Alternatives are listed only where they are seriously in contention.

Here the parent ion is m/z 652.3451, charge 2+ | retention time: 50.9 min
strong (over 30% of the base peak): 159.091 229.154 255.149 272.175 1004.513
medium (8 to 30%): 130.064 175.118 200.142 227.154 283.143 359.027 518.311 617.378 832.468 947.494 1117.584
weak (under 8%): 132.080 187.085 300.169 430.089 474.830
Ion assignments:
175.118 y1 +R
518.311 y4 +MLV
617.378 y5 +V
832.468 y7 +SQ
947.494 y8 +D
1004.513 y9 +G
300.169 b2 +WL
272.175 a2
159.091 immonium W
Proposed sequence: WLGDSQVMLVR (confidence 99%)
Mods: none
Monoisotopic mass: 1302.6754 Da
Mass error: +0.2 ppm
Explained intensity: 57%
Cleavages seen: 6 of 10
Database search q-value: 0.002
Termini: one end was not made by the enzyme
Residues whose order the peaks leave open: W1-L2, S5-Q6, M8-V10

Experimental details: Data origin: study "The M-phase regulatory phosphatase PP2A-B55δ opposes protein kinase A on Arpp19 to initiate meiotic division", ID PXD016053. Material from Xenopus laevis was analysed. The peptides result from digestion with trypsin. Instrument for these spectra: Q Exactive Plus.